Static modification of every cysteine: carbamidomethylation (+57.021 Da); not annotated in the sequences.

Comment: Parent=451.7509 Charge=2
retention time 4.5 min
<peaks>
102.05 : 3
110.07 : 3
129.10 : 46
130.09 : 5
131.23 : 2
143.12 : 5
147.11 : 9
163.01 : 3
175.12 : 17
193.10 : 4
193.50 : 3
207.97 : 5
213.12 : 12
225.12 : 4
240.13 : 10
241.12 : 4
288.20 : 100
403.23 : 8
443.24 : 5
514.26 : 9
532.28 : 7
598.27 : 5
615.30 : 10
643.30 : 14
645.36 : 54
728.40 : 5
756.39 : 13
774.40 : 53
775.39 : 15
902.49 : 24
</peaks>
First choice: KEIEDLR (prob. 0.45); alternatively KELEDLR (prob. 0.45); alternatively KEIEDIR (prob. 0.05)
Peak labels (first sequence):
m/z 102.05: immonium E
m/z 175.12: y1
m/z 240.13: b2-H2O
m/z 241.12: b2-NH3
m/z 288.20: y2
m/z 403.23: y3
m/z 443.24: precursor-NH3^2+
m/z 514.26: y4-H2O
m/z 532.28: y4
m/z 598.27: b5-NH3
m/z 645.36: y5
m/z 756.39: y6-H2O
m/z 774.40: y6
m/z 902.49: precursor

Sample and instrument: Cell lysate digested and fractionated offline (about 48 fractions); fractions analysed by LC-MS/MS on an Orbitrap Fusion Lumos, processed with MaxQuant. Digestion: trypsin. Measurements were performed with Orbitrap Fusion Lumos as the instrument.